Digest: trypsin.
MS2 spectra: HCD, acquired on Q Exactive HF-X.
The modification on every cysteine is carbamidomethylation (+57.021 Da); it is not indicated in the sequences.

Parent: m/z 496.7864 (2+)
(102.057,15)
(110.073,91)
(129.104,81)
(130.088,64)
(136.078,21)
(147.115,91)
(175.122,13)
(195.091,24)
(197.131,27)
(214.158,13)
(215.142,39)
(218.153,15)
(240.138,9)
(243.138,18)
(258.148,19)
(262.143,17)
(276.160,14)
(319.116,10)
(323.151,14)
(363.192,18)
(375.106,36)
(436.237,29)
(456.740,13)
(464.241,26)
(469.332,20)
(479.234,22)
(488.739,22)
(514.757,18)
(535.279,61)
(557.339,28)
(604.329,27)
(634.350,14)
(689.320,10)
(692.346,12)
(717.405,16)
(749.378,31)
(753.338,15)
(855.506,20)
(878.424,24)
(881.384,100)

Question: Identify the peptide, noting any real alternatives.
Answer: HGQIPALEK
ID confidence: confident, 99%
Not ruled out: -

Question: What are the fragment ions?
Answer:
102.057: immonium E
110.073: immonium H
129.104: y1-H2O
130.088: y1-NH3
147.115: y1
195.091: b2
258.148: y2-H2O
276.160: y2
323.151: b3
436.237: b4
557.339: y5
604.329: b6
855.506: y8

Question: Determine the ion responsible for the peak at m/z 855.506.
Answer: The ion observed at m/z 855.506 is y8. It represents the last 8 residues (GQIPALEK), charge 1+.

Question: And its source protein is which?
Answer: Chaperone protein ClpB (clpB, A0A5F0MCG8, Carnobacterium divergens), residues 505 to 513.